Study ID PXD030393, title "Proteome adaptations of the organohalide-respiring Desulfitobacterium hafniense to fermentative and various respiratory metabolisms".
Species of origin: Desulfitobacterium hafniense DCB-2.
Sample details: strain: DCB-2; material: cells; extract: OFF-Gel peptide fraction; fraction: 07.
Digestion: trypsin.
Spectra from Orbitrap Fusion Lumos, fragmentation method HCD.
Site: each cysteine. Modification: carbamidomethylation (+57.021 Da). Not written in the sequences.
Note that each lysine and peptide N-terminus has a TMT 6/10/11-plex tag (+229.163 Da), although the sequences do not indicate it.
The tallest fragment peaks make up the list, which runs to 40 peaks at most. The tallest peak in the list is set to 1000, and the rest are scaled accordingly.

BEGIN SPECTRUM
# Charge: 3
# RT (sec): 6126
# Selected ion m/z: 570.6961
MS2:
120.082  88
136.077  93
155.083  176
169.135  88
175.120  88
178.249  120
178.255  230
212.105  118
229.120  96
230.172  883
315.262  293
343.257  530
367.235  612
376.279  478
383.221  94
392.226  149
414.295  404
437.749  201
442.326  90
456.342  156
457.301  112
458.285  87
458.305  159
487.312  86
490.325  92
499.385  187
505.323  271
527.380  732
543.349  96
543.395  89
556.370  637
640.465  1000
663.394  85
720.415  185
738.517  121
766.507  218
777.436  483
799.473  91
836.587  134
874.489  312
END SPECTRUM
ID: LAILPVPGGGTEK
How sure: 99%
Theoretical neutral mass: 1709.0493 Da
Precursor error: +10.0 ppm
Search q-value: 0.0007
Protein's organism: Desulfitobacterium hafniense
Measured neutral mass: 1709.066 Da
Fragment annotation: 376.279 [y1+], 505.323 [y2+], 663.394 [y4+], 720.415 [y5+], 777.436 [y6+], 874.489 [y7+], 437.749 [y7++], 343.257 [b1+], 414.295 [b2+], 527.380 [b3+], 640.465 [b4+], 836.587 [b6+], 487.312 [y2-H2O+], 315.262 [a1+], 499.385 [a3+], 155.083 [internal PG], 212.105 [internal PGG], 230.172 [cleaved tag]